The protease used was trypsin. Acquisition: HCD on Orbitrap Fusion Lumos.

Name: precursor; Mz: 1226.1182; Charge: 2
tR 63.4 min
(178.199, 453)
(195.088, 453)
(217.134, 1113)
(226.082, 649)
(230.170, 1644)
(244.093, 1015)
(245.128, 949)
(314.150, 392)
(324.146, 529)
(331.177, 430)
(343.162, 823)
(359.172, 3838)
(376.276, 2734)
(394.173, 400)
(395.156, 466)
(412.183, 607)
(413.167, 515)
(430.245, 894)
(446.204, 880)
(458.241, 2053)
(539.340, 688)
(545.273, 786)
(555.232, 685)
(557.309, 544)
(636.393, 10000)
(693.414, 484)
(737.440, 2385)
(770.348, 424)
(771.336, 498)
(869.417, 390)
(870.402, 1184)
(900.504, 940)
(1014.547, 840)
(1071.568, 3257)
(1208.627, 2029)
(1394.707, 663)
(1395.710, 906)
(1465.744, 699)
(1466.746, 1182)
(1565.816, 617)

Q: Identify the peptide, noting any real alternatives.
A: QDVSPFNVVAWHGNYTPYK[TMT6plex] - near certain, 99%

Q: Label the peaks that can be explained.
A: 195.09 -> int HG; 217.13 -> int PF-28; 226.08 -> b2-18; 230.17 -> cleaved tag; 244.09 -> b2; 245.13 -> int PF; 324.15 -> int WH; 343.16 -> b3; 359.17 -> int PFN; 376.28 -> y1; 412.18 -> b4-18; 413.17 -> b4-17; 446.20 -> int SPFN; 458.24 -> int PFNV; 539.34 -> y2; 557.31 -> int PFNVV; 636.39 -> y3; 737.44 -> y4; 770.35 -> b7-18; 771.34 -> b7-17; 869.42 -> b8-18; 870.40 -> b8-17; 900.50 -> y5; 1014.55 -> y6; 1071.57 -> y7; 1208.63 -> y8; 1394.71 -> y9; 1395.71 -> y9 isotope; 1465.74 -> y10; 1466.75 -> y10 isotope

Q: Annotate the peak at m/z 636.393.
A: mz=636.393; ion=y3; description=the last 3 residues (PYK), charge 1+

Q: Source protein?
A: Homogentisate 1,2-dioxygenase (Hgd, O09173), residues 258 to 276.

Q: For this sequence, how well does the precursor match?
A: m/z calculated: 1226.1184. Resulting error: -0.1 ppm.

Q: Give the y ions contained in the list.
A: y1, y2, y3, y4, y5, y6, y7, y8, y9 and y10.